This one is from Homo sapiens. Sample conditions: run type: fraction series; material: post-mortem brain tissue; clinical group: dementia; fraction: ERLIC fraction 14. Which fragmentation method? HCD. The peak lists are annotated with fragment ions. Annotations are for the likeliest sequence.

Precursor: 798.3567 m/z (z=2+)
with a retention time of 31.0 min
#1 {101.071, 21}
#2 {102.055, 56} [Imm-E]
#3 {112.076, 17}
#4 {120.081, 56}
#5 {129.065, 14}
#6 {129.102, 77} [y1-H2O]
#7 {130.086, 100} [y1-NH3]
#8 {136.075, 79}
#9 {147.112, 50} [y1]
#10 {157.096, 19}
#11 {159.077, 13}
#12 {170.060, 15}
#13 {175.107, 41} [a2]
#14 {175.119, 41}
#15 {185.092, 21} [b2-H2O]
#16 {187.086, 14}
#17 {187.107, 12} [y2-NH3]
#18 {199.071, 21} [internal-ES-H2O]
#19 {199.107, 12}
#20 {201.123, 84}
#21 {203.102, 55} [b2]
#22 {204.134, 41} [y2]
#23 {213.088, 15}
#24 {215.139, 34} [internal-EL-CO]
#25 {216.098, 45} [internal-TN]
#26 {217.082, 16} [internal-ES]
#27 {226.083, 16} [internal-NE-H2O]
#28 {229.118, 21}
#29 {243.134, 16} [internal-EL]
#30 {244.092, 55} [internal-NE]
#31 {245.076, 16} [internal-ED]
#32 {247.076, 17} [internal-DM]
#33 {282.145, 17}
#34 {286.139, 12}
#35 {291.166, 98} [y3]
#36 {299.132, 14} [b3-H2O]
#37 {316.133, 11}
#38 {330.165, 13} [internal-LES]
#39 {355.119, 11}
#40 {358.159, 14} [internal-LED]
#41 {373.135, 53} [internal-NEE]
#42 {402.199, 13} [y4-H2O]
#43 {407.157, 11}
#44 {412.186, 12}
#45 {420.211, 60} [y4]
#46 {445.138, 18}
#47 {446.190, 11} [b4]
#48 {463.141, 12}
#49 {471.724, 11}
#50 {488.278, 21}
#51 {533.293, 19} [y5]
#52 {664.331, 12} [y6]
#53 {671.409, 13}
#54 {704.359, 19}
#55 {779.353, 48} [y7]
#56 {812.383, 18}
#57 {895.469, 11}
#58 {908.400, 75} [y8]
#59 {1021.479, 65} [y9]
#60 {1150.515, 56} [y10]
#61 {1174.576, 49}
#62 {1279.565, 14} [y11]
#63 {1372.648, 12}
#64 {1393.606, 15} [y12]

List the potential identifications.
TTNEELEDMLESGK, probability 99%